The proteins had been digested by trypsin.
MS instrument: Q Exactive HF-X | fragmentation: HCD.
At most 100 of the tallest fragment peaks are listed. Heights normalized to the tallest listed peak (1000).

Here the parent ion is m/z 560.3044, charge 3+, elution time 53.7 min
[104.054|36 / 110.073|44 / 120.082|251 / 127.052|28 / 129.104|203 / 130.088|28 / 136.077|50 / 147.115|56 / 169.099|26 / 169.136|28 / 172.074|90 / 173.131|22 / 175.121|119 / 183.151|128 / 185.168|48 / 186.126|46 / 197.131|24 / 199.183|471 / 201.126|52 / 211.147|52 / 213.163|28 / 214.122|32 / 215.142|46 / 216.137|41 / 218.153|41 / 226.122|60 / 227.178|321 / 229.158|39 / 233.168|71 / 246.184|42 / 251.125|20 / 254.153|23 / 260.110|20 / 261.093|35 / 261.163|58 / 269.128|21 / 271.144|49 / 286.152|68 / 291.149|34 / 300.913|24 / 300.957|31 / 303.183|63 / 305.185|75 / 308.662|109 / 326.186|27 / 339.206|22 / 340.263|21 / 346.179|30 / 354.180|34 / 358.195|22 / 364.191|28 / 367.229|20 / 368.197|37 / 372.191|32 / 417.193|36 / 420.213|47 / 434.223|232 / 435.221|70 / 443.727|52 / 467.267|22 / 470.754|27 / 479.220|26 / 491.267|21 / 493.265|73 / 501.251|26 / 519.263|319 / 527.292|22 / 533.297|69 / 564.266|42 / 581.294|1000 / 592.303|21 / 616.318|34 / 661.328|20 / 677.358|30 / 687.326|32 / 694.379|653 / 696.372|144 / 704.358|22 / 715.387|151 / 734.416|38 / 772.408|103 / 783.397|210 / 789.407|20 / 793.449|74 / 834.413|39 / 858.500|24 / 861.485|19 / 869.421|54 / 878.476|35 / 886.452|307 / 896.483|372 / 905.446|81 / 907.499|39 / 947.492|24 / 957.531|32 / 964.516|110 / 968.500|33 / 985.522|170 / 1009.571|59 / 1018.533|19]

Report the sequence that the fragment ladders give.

Neutral mass 1677.891 Da (precursor m/z 560.3044, 3+).

y ions, from the C-terminus, starting at water plus a proton (19.018):
y1 175.121: +156.103 = R
y2 303.183: +128.062 = Q
y3 434.223: +131.040 = M
y4 581.294: +147.071 = F
y5 694.379: +113.085 = L/I
y6 793.449: +99.070 = V
y7 907.499: +114.050 = N
y8 964.516: +57.017 = G
What remains between the final y ion and the whole peptide (MH+)? 714.38 = residues not identified by this step

b ions: N-terminus first, starting mass one proton (1.007):
b? 372.191: +371.184 = residues not identified by this step
b? 519.263: +147.072 = F
b? 616.318: +97.055 = P
b? 715.387: +99.069 = V
b? 772.408: +57.021 = G
b? 886.452: +114.044 = N
b? 985.522: +99.070 = V

Together the steps give <gap 371.184>FPVGNVLFMQR, with each open stretch written as its mass. Each L may be isoleucine.

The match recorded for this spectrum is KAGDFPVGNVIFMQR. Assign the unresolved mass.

371.184 = KAGD (calculated 371.180)
The peptide's calculated mass is 1677.866 Da.

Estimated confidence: 99%
Fragment assignments:
ion	m/z
imm. M	104.054
imm. F	120.082
internal-PV-CO	169.136
internal-GN	172.074
y1	175.121
internal-VI-CO	185.168
internal-NV-CO	186.126
internal-PV	197.131
internal-VI	213.163
internal-NV	214.122
internal-IF-CO	233.168
internal-PVG	254.153
internal-MQ	260.110
internal-IF	261.163
internal-VGN	271.144
y2-NH3	286.152
y4^2	291.149
y2	303.183
b6^2	308.662
b4-H2O	354.180
b7^2	358.195
internal-PVGN	368.197
b4	372.191
y3-NH3	417.193
y3	434.223
b9-NH3^2	435.221
b9^2	443.727
internal-PVGNV	467.267
a5	491.267
b10^2	493.265
b5-H2O	501.251
b5	519.263
y4-NH3	564.266
y4	581.294
b6	616.318
y5-NH3	677.358
y5	694.379
b7	715.387
b8	772.408
y6	793.449
b9-NH3	869.421
b9	886.452
y7	907.499
y8-NH3	947.492
a10	957.531
y8	964.516
b10-NH3	968.500
b10	985.522